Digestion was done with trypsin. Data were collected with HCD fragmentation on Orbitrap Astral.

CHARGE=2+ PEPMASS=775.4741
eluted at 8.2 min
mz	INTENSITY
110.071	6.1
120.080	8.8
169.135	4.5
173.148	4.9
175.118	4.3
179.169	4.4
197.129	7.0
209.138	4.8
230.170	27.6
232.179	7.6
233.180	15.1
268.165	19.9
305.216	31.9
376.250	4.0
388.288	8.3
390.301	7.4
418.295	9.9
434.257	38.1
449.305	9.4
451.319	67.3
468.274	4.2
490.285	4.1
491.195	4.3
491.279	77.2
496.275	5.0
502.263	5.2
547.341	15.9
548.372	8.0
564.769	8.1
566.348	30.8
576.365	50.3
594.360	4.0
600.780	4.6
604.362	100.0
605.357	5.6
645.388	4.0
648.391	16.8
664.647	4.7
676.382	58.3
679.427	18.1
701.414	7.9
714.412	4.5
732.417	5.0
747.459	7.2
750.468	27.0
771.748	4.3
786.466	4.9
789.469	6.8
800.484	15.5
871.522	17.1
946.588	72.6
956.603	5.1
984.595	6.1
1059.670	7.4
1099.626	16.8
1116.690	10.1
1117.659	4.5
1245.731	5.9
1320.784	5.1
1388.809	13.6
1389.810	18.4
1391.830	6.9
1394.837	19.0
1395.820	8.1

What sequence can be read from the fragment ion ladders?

Precursor m/z 775.4741, charge 2+, neutral mass 1548.934 Da.

With water plus a proton (19.018) as the starting point, the y ladder from the C-terminus reads:
y1 451.319: +432.301 = K(+304.21)
y2 566.348: +115.029 = D
y3 679.427: +113.079 = L/I
y4 750.468: +71.041 = A
y6 946.588: +196.120 = a gap that may be P + V (this step gives no order)
y7 1059.670: +113.082 = L/I
y8 1116.690: +57.020 = G
Last y ion to MH+: 433.25 = E with the terminal +304.21

Series: b; read from: N-terminus; start: a proton (1.007):
b1 434.257: +433.250 = E with the terminal +304.21
b2 491.279: +57.022 = G
b3 604.362: +113.083 = L/I
b4 701.414: +97.052 = P
b5 800.484: +99.070 = V
b6 871.522: +71.038 = A
b7 984.595: +113.073 = L/I
b8 1099.626: +115.031 = D
Gap between the last b ion and the whole peptide (MH+, less water): 432.30 = K(+304.21)

The match is the peptide [+304.2071]-EGLPVALDK[+304.2071]. Its calculated mass is 1548.937 Da. Caveat: nothing in these steps tells L from I.

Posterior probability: 99%
Peak labels: [(451.32, "y1"), (566.35, "y2"), (679.43, "y3"), (750.47, "y4"), (946.59, "y6"), (1059.67, "y7"), (1116.69, "y8"), (434.26, "b1"), (491.28, "b2"), (604.36, "b3"), (701.41, "b4"), (800.48, "b5"), (871.52, "b6"), (984.60, "b7"), (1099.63, "b8"), (576.37, "a3"), (956.60, "a7"), (169.14, "int(PV-CO)"), (197.13, "int(PV)"), (268.17, "int(GLP)"), (496.28, "int(PVALD)"), (305.22, "whole tag")]